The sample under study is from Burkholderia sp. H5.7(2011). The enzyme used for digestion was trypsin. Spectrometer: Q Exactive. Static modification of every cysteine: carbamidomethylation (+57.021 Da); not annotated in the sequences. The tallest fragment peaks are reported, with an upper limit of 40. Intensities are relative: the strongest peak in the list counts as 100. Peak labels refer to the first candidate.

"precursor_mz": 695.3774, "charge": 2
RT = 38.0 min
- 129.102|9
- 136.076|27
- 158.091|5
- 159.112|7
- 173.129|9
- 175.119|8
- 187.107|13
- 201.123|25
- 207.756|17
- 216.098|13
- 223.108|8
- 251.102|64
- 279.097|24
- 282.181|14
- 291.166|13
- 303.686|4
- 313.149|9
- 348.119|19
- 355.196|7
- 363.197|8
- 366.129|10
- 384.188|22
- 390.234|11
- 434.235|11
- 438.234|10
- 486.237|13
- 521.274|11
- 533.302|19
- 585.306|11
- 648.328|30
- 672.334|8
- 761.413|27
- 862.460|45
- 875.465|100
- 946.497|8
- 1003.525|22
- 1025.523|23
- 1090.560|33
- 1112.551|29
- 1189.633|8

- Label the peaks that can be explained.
  y1-H2O at 129.102, a2 at 173.129, y2-NH3 at 187.107, b2 at 201.123, internal SGA at 216.098, b3-H2O at 282.181, y3 at 291.166, internal SGAP at 313.149, internal PGSL at 355.196, y4 at 390.234, y9++ at 438.234, internal PGSLM at 486.237, y5 at 521.274, internal PGSLMV at 585.306, y9 at 875.465, y10 at 946.497, y11 at 1003.525, y12 at 1090.560, y13 at 1189.633

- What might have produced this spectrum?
  LSVSGAPGSLMVSGK (99%)